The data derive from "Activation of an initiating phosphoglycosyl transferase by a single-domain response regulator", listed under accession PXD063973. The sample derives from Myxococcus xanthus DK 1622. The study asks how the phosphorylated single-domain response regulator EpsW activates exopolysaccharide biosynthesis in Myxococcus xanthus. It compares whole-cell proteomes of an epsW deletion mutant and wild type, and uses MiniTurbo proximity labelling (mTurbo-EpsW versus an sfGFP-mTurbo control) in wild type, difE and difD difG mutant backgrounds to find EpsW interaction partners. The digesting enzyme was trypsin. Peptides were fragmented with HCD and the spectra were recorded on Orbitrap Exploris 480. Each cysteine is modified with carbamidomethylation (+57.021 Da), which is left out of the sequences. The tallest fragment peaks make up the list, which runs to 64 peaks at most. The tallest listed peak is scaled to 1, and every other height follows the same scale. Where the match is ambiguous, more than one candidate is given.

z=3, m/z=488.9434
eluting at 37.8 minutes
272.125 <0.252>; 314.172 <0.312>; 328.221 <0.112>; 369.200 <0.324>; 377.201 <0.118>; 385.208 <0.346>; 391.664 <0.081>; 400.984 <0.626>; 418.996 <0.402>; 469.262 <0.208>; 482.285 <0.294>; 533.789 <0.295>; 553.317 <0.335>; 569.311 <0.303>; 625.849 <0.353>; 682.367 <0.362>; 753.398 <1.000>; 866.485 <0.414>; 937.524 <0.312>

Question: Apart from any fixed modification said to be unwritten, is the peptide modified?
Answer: No, none to report.

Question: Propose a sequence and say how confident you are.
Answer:
  TLLAEAIAEALGHR, probability 99%

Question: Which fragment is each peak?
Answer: {"int. AEA": 272.125, "int. LAE": 314.172, "b3": 328.221, "y3": 369.200, "y7^2+": 377.201, "int. LAEA": 385.208, "y9^2+": 469.262, "y4": 482.285, "y10^2+": 533.789, "y5": 553.317, "y11^2+": 569.311, "y12^2+": 625.849, "y6": 682.367, "y7": 753.398, "y8": 866.485, "y9": 937.524}

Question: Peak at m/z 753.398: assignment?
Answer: That peak, m/z 753.398, is y7: the last 7 residues (AEALGHR), charge 1+.

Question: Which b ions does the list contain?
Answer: b3.

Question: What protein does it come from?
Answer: ATPase, AAA family (MXAN_7356, Q1CVV9), residues 53 to 66.

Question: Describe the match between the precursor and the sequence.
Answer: The theoretical value, m/z 488.9438, yields a relative error of -0.9 ppm.